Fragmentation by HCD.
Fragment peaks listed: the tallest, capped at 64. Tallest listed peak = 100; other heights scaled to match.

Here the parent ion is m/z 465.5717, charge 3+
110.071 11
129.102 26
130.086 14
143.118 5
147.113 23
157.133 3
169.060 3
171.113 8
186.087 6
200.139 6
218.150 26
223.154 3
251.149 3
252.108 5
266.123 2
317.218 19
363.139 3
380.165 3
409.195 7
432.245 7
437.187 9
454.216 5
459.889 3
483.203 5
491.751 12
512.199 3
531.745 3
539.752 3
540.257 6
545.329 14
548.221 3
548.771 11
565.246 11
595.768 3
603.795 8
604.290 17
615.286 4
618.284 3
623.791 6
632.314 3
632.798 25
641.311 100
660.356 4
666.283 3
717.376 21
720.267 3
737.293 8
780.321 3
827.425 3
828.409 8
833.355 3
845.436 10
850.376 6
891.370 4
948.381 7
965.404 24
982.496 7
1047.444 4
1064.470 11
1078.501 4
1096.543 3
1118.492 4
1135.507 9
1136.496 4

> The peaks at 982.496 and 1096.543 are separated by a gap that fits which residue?
Observed 114.047, residue mass 114.043, matched to asparagine (N).

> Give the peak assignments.
147.113 (y1 +K); 218.150 (y2 +A); 317.218 (y3 +V); 432.245 (y4 +D); 545.329 (y5 +L); 660.356 (y6 +D); 717.376 (y7 +G); 845.436 (y8 +Q); 982.496 (y9 +H); 491.751 (y9 2+); 1096.543 (y10 +N); 548.771 (y10 2+); 641.311 (y12 2+ +GQ); 171.113 (b2 +IG); 850.376 (b8); 539.752 (b10 2+ +LD); 129.102 (y1-H2O); 130.086 (y1-NH3); 200.139 (y2-H2O); 827.425 (y8-H2O); 828.409 (y8-NH3); 540.257 (y10-NH3 2+); 603.795 (y11-H2O 2+); 604.290 (y11-NH3 2+); 632.798 (y12-NH3 2+); 833.355 (b8-NH3); 143.118 (a2); 186.087 (int(GQ)); 252.108 (int(NH)); 266.123 (int(HQ)); 380.165 (int(QNH)); 437.187 (int(GQNH)); 110.071 (immonium H)

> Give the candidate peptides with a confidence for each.
IGQNHQGDLDVAK
Posterior probability: 99%

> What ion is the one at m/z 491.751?
The identity of the m/z 491.751 peak is y9 2+: the last 9 residues (HQGDLDVAK), charge 2+.

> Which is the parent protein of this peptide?
N-acetylneuraminate-9-phosphate synthase (NANS, Q9NR45), residues 25 to 37.

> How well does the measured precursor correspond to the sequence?
The calculated m/z equals 465.5723; accordingly, the error equals -1.2 ppm.

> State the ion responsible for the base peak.
Peak m/z 641.311 -> y12 2+: the last 12 residues (GQNHQGDLDVAK), charge 2+.